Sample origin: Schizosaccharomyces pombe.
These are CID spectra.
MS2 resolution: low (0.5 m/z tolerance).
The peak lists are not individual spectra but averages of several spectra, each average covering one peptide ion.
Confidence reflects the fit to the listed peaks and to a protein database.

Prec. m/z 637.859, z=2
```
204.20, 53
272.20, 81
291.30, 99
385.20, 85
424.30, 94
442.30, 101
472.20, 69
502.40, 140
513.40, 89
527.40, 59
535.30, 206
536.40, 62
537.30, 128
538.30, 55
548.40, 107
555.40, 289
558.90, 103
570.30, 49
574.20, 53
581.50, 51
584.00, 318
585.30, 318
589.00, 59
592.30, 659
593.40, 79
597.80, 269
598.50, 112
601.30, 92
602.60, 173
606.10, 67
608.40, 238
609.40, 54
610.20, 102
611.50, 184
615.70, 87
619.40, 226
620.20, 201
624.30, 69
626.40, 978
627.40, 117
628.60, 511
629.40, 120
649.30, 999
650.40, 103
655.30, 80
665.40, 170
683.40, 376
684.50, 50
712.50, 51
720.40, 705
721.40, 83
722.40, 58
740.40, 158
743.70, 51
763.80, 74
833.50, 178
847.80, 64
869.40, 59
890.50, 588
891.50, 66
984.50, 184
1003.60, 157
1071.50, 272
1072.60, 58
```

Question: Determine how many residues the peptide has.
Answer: The peptide is 14 residues long.

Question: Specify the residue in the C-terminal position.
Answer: K, lysine.

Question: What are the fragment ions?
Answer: 204.20 -> y2, 291.30 -> y3, 535.30 -> y5, 592.30 -> y6, 649.30 -> y7, 720.40 -> y8, 833.50 -> y9, 890.50 -> y10, 1003.60 -> y11, 502.40 -> y11^2+, 558.90 -> y12^2+, 272.20 -> b3, 385.20 -> b4, 442.30 -> b5, 555.40 -> b6, 626.40 -> b7, 683.40 -> b8, 740.40 -> b9, 984.50 -> b11, 1071.50 -> b12, 585.30 -> y13-H2O^2+, 424.30 -> b5-H2O, 537.30 -> b6-H2O, 608.40 -> b7-H2O, 665.40 -> b8-H2O, 527.40 -> a6, 712.50 -> a9, 628.60 -> p-H2O^2+, 536.40 -> y5 13C, 593.40 -> y6 13C, 627.40 -> b7 13C, 650.40 -> y7 13C, 684.50 -> b8 13C, 721.40 -> y8 13C, 891.50 -> y10 13C, 1072.60 -> b12 13C

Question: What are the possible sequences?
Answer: SAIIGIAGGPFSGK (prob. 99%)